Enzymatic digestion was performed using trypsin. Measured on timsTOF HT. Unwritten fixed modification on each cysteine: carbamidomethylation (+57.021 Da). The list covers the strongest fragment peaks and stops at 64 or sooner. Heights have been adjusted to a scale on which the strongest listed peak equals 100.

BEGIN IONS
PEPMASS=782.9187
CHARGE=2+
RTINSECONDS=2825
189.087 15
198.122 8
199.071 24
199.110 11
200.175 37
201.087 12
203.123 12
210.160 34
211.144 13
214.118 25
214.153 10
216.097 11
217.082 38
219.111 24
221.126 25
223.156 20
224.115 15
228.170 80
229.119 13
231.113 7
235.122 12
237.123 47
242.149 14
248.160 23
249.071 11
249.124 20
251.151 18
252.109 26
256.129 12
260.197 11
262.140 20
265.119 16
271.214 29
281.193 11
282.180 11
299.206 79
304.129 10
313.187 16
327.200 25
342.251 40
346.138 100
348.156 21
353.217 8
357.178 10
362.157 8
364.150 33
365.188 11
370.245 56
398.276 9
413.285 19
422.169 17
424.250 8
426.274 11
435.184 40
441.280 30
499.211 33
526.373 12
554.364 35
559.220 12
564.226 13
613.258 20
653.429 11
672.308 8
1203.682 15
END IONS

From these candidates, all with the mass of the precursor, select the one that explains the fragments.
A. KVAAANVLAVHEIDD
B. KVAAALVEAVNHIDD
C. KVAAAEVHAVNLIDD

Option B. Tally of matched b and y ions: 7 for A, 11 for B and 7 for C.

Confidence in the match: secure
Fragment matches:
200.175	a2
210.160	b2-H2O
211.144	b2-NH3
214.118	AAA internal
228.170	b2
242.149	VAA internal
249.071	y2
271.214	a3
281.193	b3-H2O
282.180	b3-NH3
299.206	b3
313.187	VAAA internal
327.200	AAAL internal
342.251	a4
353.217	b4-NH3
362.157	y3
370.245	b4
413.285	a5
424.250	b5-NH3
441.280	b5
499.211	y4
526.373	a6
554.364	b6
613.258	y5
653.429	b7
1203.682	b12